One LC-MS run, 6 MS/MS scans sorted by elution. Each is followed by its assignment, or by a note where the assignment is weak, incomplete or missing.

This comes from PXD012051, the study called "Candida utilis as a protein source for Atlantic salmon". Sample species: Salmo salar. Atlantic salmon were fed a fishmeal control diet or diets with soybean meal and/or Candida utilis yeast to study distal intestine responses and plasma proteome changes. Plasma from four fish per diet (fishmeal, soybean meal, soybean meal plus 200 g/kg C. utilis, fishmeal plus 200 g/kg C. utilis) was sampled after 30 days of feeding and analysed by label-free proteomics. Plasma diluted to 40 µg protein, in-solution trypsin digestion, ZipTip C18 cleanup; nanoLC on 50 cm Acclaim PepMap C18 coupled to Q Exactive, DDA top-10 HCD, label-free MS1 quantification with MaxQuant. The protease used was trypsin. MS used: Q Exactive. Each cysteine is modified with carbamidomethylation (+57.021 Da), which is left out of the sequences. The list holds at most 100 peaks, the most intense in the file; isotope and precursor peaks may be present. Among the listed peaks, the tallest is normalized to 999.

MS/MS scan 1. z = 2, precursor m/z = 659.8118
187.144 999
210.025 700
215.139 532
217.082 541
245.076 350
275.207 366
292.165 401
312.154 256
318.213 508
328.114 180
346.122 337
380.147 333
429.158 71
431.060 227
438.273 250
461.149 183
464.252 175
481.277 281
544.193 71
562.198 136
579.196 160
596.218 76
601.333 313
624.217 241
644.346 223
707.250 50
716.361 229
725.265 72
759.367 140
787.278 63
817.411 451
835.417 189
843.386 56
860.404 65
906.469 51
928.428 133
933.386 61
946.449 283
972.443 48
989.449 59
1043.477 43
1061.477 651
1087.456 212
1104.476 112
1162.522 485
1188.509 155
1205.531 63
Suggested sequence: [+43.0058]-ITDETDYYKK
Est. probability: 0.90
Formula: C58H87N13O22
Intensity explained: 35%
Stretches of unproven order: none
Fragment matches: 1061.477 is y8 | 1162.522 is y9 | 817.411 is y6 | 275.207 is y2 | 346.122 is internal-TDE | 380.147 is internal-TDY | 601.333 is y4 | 946.449 is y7 | 438.273 is y3 | 716.361 is y5 | 461.149 is internal-DETD | 328.114 is internal-TDE-H2O

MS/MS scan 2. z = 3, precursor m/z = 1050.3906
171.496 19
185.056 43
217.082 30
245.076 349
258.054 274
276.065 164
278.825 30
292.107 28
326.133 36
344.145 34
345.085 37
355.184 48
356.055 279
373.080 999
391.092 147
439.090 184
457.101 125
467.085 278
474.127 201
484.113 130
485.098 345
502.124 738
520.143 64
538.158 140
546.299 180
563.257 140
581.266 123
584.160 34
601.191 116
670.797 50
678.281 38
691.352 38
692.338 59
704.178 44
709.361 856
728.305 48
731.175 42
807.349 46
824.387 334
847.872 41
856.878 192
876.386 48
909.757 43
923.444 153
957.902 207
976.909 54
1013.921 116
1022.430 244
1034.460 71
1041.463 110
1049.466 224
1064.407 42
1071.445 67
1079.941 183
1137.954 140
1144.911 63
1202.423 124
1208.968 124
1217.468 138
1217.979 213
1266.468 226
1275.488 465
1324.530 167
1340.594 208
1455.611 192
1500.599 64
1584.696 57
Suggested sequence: CN[-17.0265]DEVDCDDESDEKDCEQVDYRQDK
Est. probability: 0.75
Also possible: another sequence or form (prob. 0.25)
Fragment matches: 373.080 is b3 | 709.361 is y5 | 502.124 is b4 | 245.076 is internal-DE | 485.098 is b4-NH3 | 824.387 is y6 | 356.055 is b3-NH3 | 258.054 is b2 | 1022.430 is y16 2+ | 1266.468 is y20-NH3 2+ | 1217.979 is y19 2+ isotope | 1340.594 is y10 | 957.902 is y15 2+ | 474.127 is a4 | 1455.611 is y11 | 856.878 is y13 2+ | 1079.941 is y17 2+ | 546.299 is y4 | 1324.530 is y21 2+ | 276.065 is internal-DC | 391.092 is internal-DCD | 563.257 is internal-DYRQ | 1217.468 is y19 2+ | 484.113 is b4-H2O | 1208.968 is y19-NH3 2+ | 1013.921 is y16-NH3 2+ | 601.191 is b5 | 692.338 is y5-NH3 | 670.797 is y10 2+ | 728.305 is y11 2+ | 355.184 is y5 2+ | 847.872 is y13-H2O 2+ | 691.352 is y5-H2O | 345.085 is a3 | 326.133 is internal-DEV-H2O | 584.160 is b5-NH3 | 344.145 is internal-DEV | 217.082 is internal-ES

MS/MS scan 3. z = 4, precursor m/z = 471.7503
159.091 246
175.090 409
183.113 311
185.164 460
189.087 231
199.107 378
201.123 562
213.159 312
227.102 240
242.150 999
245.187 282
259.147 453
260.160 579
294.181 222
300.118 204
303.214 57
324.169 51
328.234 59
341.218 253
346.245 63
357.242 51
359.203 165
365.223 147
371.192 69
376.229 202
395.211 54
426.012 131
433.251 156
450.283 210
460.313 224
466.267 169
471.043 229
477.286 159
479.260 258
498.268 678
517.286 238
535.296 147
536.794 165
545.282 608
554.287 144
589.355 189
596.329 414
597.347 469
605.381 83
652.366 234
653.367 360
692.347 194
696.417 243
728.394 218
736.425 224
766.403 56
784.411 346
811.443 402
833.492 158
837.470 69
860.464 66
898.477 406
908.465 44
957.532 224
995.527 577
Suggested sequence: VLTRMASEPSDVFFKR isolated at M+1
Est. probability: 0.99
Formula: C84H135N23O24S
Intensity explained: 27%
Protein match: Collagen alpha-3(VI) chain isoform X1 (LOC106586061, A0ABM3DYG7)
Stretches of unproven order: V1-L2, T3-E8, K15-R16
Fragment matches: 498.268 is y8 2+ | 995.527 is y8 | 597.347 is y4 | 185.164 is a2 | 898.477 is y7 | 811.443 is y6 | 213.159 is b2 | 696.417 is y5 | 450.283 is y3 | 300.118 is internal-PSD | 433.251 is y3-NH3 | 303.214 is y2

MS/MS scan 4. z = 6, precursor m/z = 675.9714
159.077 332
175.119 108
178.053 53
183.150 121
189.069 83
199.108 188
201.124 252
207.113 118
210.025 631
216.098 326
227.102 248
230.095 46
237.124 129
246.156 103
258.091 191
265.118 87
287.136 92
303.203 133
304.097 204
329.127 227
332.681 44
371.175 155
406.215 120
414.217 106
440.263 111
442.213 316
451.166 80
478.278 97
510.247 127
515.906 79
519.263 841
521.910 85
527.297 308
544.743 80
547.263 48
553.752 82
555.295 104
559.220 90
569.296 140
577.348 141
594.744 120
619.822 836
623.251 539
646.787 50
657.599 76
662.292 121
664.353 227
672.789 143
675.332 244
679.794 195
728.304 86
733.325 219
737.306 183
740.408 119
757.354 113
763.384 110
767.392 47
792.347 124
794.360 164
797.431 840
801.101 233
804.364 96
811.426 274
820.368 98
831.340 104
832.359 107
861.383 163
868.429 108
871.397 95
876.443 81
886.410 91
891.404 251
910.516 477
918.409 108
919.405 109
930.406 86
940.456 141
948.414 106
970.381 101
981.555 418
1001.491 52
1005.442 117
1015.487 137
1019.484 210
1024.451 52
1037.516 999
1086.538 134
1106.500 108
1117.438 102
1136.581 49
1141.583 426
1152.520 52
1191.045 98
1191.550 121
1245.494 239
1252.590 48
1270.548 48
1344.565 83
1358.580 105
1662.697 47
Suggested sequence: TGGAADRFGADSFGMDLGAFMRGHEEDDVPEFHSHGVK isolated at M+1
Est. probability: 0.90
Formula: C174H253N51O58S2
Intensity explained: 29%
Protein match: Fibrinogen alpha chain (LOC106578169, A0A1S3N9Y0)
Stretches of unproven order: T1-G2, A5-S12, F13-L17, G18-D28, G36-K38
Fragment matches: 1037.516 is y9 | 519.263 is y9 2+ | 159.077 is b2 | 216.098 is b3 | 527.297 is y5 | 811.426 is y7 | 664.353 is y6 | 304.097 is internal-GMD | 794.360 is y21 3+ | 940.456 is y8 | 303.203 is y3 | 1191.550 is y21 2+ isotope | 406.215 is y7 2+ | 440.263 is y4 | 1106.500 is b12 | 1191.045 is y21 2+ | 804.364 is y14-NH3 2+ | 287.136 is b4 | 886.410 is b10-H2O | 553.752 is b12 2+ | 451.166 is internal-FGMD | 544.743 is b12-H2O 2+ | 646.787 is b14-H2O 2+ | 1136.581 is y10 | 332.681 is y6 2+

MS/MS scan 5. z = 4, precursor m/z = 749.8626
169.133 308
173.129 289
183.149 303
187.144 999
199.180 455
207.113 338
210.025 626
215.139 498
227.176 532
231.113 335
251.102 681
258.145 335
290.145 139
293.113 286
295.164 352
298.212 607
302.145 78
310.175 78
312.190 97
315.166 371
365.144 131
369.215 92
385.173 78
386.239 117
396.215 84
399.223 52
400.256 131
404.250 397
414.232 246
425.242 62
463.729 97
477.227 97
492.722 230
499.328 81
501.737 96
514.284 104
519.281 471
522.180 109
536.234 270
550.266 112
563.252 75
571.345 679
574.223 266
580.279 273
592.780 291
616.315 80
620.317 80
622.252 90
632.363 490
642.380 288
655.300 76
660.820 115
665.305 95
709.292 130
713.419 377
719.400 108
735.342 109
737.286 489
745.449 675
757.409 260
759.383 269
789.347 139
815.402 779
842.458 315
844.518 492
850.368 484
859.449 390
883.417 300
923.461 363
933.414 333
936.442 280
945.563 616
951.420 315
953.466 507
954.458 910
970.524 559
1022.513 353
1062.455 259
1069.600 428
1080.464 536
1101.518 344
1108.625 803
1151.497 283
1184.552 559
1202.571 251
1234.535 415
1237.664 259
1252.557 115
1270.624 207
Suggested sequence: DYGTHYITEATLGGDYEYTVILDKEK isolated at M+2
Est. probability: 0.99
Formula: C135H200N30O47
Intensity explained: 38%
Protein match: Complement component C8 beta chain (c8b, A0A1S3R506)
Stretches of unproven order: D1-H5, G13-Y16, K24-K26
Fragment matches: 1108.625 is y9 | 815.402 is y14 2+ | 251.102 is a2 | 745.449 is y6 | 945.563 is y8 | 1080.464 is b9 | 844.518 is y7 | 632.363 is y5 | 737.286 is b6 | 850.368 is b7 | 519.281 is y4 | 1234.535 is b11-H2O | 404.250 is y3 | 1022.513 is y18 2+ | 258.145 is y2-H2O | 933.414 is b8-H2O | 951.420 is b8 | 1151.497 is b10 | 574.223 is b5 | 1062.455 is b9-H2O | 1237.664 is y10 | 1202.571 is y21-NH3 2+ | 1270.624 is y22-H2O 2+ | 709.292 is a6 | 386.239 is y3-H2O | 1252.557 is b11

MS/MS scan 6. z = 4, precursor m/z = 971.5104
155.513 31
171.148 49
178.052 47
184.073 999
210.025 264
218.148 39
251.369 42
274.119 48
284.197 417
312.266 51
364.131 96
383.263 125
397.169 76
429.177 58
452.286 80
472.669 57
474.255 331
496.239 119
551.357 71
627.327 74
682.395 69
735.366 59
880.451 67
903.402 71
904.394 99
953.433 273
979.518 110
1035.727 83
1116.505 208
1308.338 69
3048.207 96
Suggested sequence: LAVVPEMAPLLQVLVYSMLPSETVIAYSMNFPTEK isolated at M+2
Est. probability: 0.55
Also possible: another sequence or form (prob. 0.45)
Fragment matches: 284.197 is b3 | 474.255 is y4 | 953.433 is y8 | 1116.505 is y9 | 383.263 is b4 | 452.286 is internal-PLLQ | 551.357 is internal-PLLQV | 735.366 is y6 | 429.177 is internal-PEMA